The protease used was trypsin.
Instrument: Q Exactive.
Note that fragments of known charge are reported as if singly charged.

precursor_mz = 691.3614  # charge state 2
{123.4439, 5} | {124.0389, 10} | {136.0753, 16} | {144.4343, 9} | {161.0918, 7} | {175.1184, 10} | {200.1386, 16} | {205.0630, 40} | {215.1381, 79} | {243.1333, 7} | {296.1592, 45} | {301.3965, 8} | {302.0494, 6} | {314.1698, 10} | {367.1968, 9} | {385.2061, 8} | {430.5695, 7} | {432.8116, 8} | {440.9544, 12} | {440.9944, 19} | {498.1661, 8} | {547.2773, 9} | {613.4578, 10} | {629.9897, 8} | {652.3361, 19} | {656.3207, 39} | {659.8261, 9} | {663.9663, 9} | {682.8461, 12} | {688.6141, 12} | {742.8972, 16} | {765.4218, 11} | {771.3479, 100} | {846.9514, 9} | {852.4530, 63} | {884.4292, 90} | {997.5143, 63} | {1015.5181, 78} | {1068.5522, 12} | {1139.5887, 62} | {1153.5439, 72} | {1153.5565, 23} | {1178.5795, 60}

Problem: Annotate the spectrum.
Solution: 656.3207 y6, 771.3479 y7, 884.4292 y8, 997.5143 y9, 1068.5522 y10, 1139.5887 y11, 243.1333 b2, 314.1698 b3, 385.2061 b4, 296.1592 b3-H2O, 367.1968 b4-H2O, 215.1381 a2, 682.8461 p-NH3^2+, 136.0753 imm Y

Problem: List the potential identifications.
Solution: EIAALIDTGSYTK
Estimated confidence: secure, 99%